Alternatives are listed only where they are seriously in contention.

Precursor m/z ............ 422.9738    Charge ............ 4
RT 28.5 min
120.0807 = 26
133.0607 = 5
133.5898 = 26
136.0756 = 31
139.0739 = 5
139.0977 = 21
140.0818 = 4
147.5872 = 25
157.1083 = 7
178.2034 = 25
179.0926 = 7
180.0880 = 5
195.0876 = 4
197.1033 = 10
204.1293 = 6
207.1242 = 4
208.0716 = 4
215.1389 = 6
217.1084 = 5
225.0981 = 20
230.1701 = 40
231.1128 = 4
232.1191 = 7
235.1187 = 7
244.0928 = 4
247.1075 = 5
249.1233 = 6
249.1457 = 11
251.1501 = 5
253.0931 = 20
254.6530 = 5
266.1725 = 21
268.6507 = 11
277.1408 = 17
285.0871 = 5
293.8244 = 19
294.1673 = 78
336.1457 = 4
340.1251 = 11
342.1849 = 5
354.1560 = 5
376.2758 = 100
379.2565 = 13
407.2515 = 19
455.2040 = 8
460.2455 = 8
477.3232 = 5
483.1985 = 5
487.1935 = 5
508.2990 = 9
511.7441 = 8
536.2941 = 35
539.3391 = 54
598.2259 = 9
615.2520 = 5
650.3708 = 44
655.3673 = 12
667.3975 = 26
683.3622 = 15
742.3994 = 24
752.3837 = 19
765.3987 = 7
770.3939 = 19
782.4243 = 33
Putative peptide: RHLEFSHDQYK[TMT6plex] [high, 99%]
Modifications: a TMT 6/10/11-plex tag on K11 | Formula: C73[13C]4H114N21[15N]O21 | Theoretical neutral mass: 1687.8633 Da | Error: +1.6 ppm | Matched intensity: 77% | Cleavages seen: 9 of 10 | Protein: N-acetylneuraminate-9-phosphate synthase (Nans, Q99J77) | Protein positions: 86-96 | Species: Mus musculus | Precursor neutral mass: 1687.866 Da | Order not fixed by the main ion series: R1-H2
Ions assigned: [(376.2758, "y1"), (294.1673, "b2"), (539.3391, "y2"), (650.3708, "y3-NH3"), (230.1701, "cleaved tag"), (536.2941, "b4"), (782.4243, "y4"), (136.0756, "Y immonium"), (667.3975, "y3"), (120.0807, "F immonium"), (147.5872, "b2 2+"), (742.3994, "a6"), (266.1725, "a2"), (253.0931, "internal-HD"), (225.0981, "internal-SH"), (407.2515, "b3"), (770.3939, "b6"), (752.3837, "b6-H2O"), (277.1408, "b2-NH3"), (683.3622, "b5"), (379.2565, "a3"), (655.3673, "a5"), (268.6507, "b4 2+"), (340.1251, "internal-SHD"), (197.1033, "internal-SH-CO"), (508.2990, "a4"), (460.2455, "y5 2+"), (511.7441, "b8 2+"), (765.3987, "y4-NH3"), (204.1293, "b3 2+"), (487.1935, "internal-FSHD"), (139.0739, "b2-NH3 2+"), (342.1849, "b5 2+"), (251.1501, "internal-HL"), (244.0928, "internal-DQ")]

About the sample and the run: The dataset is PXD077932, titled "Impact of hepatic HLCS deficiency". The sample was taken from Mus musculus. The digesting enzyme was trypsin. Precursors were fragmented using HCD; instrument: Orbitrap Fusion Lumos.